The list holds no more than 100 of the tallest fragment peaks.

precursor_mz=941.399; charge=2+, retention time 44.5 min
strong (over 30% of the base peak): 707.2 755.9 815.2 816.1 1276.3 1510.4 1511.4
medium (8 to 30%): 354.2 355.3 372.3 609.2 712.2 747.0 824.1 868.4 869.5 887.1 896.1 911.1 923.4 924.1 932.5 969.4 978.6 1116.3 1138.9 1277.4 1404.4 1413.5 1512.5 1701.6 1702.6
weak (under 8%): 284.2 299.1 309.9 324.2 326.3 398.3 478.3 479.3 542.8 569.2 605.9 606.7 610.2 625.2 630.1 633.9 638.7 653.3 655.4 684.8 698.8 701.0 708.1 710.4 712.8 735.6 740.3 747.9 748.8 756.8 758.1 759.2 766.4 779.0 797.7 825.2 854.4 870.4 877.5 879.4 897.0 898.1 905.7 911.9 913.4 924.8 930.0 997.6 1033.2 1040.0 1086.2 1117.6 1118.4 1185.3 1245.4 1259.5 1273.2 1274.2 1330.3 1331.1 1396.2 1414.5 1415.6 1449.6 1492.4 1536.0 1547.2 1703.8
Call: AYHPHC(+57.02)FTC(+57.02)VMC(+57.02)HR(+6.02)
Match confidence: 0.99
PTMs: carbamidomethylation on C6, carbamidomethylation on C9, carbamidomethylation on C12 and a heavy SILAC label on R14; Matched intensity: 56%; Organism: Mus musculus; Observed mass: 1880.783 Da
Assigned peaks: 755.9 = y11++, 1510.4 = y11, 1511.4 = y11 isotope, 1276.3 = y9, 815.2 = y12-H2O++, 707.2 = y10++, 372.3 = b3, 354.2 = b3-H2O, 1413.5 = y10, 824.1 = y12++, 1277.4 = y9 isotope, 969.4 = y7, 609.2 = y4, 1116.3 = y8, 932.5 = parent-H2O++, 747.0 = y11-H2O++, 1701.6 = b13, 1702.6 = b13 isotope, 1404.4 = b11, 868.4 = y6, 1414.5 = y10 isotope, 913.4 = b7, 1245.4 = a10, 610.2 = y4 isotope, 478.3 = y3, 766.4 = b6, 1259.5 = y9-NH3

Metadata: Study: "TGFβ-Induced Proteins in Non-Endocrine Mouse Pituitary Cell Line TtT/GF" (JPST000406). Origin (species): Mus musculus. Conditions of this sample: strain: TtT/GF; material: cultured cells; silac mix: vehicle (light) and SB431542 TGFβ receptor I inhibitor (heavy); fraction: fraction 23. Protease used: trypsin. Data were collected on LTQ Orbitrap. Fragment m/z values are accurate only to about 0.5.